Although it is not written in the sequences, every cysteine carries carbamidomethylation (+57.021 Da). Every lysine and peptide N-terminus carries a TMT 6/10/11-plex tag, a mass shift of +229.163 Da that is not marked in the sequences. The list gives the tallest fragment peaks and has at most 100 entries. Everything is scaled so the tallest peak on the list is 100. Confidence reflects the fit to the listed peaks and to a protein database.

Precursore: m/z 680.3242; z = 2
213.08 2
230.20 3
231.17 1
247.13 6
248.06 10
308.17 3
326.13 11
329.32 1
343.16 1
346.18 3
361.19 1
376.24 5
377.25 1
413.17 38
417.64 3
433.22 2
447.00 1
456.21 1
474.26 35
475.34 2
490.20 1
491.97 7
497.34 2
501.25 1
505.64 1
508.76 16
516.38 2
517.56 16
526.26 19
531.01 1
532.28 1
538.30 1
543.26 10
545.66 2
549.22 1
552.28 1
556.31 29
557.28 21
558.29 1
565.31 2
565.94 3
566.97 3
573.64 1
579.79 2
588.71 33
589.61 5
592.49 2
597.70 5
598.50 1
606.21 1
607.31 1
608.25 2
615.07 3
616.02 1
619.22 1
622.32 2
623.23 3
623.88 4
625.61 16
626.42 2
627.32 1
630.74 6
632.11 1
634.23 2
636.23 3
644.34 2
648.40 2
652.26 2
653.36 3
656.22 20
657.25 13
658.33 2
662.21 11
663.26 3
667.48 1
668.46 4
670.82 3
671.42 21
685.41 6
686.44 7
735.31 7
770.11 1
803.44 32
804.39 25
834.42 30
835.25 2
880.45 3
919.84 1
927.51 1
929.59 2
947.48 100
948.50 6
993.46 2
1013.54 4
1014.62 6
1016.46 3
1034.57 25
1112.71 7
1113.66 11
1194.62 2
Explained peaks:
y2: 326.13
y3: 413.17
y4: 526.26
b4: 735.31
b5: 834.42
b6: 947.48
b7: 1034.57
y2-H2O: 308.17
b2-NH3: 474.26
p-H2O 2+: 671.42
b2-NH3 M+1: 475.34
b5 M+1: 835.25
b6 M+1: 948.50
Possible peptides: {"NFDEVISCF": 0.98}
Modifications: only the fixed ones
Chemical formula: C58[13C]4H91N12[15N]O19S
Error: -3.0 ppm
Explained intensity: 40%
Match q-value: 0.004

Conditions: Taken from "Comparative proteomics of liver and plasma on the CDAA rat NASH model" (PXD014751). The biological material was derived from Rattus norvegicus. Experimental condition: strain: Han Wistar (RjHan:WI); time: 12 weeks on diet; diet: CDAA and CSAA animals mixed in one TMT plex. Proteolysis was carried out with trypsin. Measured on Orbitrap Fusion Lumos (CID). MS2 resolution: low (0.5 m/z tolerance).